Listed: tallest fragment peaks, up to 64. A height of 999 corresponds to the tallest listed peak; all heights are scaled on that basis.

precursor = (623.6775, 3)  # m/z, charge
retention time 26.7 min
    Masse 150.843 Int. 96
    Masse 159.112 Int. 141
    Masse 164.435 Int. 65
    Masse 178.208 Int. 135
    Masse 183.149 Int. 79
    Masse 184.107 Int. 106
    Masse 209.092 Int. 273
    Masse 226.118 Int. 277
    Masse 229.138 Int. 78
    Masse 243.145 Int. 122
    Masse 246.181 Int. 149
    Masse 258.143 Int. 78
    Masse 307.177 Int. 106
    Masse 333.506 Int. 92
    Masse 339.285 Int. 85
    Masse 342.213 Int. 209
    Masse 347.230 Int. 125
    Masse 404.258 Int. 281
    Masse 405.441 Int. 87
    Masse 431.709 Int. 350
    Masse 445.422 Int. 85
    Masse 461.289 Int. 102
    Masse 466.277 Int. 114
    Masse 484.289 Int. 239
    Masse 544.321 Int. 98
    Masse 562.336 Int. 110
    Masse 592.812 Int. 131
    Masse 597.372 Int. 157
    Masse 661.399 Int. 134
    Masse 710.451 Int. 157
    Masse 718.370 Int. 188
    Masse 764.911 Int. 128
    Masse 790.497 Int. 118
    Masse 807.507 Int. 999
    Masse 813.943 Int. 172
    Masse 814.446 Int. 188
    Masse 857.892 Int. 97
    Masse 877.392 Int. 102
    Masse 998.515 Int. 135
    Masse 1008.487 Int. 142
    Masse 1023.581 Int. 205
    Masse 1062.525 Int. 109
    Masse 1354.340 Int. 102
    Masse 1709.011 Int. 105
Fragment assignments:
807.51	y7
404.26	y7^2
226.12	b2-NH3
484.29	y4
342.21	b3
1023.58	y9
814.45	y14^2 isotope
813.94	y14^2
597.37	y5
710.45	y6
246.18	y2
661.40	internal-PLIHTV
347.23	y3
243.15	b2
466.28	y4-H2O
562.34	internal-PLIHT
1062.53	b9
461.29	internal-PLIH
Plausible peptides: {"NKVDKNFSEPLIHTVK": "secure, 99%"}
Mods: none
Formula: C84H137N23O25
Precursor error: -2.6 ppm
Matched intensity: 55%
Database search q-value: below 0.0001
Source protein: Two component transcriptional regulator, winged helix family (Fjoh_3918, A5FCZ9)
Neutral mass: 1868.011 Da

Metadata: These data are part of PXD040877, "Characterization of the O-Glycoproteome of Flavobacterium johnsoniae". Organism of origin: Flavobacterium johnsoniae UW101. Experimental condition: strain: UW101; extract: SDS-PAGE gel bands, trypsin digest. Digestion: trypsin. Instrument: Orbitrap Fusion Lumos.